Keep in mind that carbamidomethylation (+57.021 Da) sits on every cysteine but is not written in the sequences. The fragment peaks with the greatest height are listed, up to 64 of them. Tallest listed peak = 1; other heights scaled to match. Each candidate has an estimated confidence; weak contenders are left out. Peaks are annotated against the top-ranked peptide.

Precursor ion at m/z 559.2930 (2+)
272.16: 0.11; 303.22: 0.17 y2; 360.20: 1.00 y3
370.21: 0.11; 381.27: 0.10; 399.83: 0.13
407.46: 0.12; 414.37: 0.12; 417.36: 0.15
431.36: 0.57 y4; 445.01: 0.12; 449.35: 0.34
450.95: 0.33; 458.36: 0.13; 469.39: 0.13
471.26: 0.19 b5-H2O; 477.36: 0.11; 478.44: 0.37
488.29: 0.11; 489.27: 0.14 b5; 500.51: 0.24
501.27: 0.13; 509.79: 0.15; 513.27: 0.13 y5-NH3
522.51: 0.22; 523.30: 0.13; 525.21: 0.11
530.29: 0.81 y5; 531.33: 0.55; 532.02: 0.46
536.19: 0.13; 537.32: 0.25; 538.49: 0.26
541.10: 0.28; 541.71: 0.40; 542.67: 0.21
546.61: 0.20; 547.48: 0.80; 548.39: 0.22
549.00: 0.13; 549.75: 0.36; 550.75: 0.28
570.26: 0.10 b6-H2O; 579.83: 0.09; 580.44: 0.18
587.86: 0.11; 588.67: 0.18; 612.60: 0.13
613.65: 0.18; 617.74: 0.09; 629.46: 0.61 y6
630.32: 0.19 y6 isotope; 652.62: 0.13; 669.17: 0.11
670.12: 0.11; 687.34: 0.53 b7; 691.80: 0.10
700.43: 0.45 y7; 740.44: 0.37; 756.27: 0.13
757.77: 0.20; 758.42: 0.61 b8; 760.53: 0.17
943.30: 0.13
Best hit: GSSWAVVAGQR
Confidence in the match: 99%
Modified residues: none | Calculated mass: 1116.5676 Da | Precursor mass error: +3.4 ppm | Intensity explained: 35% | Backbone bonds with an ion: 6 of 10 | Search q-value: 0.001 | Protein's organism: Trypanosoma brucei | Order taken from the database: G1-W4, Q10-R11

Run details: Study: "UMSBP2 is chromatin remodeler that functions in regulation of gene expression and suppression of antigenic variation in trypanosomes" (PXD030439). The biological material was derived from Trypanosoma brucei. Conditions of this sample: material: cell lysate; treatment: affinity pull-down with TbUMSBP2 bait; extract: high-salt eluate, SDS-PAGE gel band, tryptic digest. The peptides come from proteins digested with trypsin. The instrument was LTQ Orbitrap, and the fragmentation method was CID. MS2 resolution: low (0.5 m/z tolerance).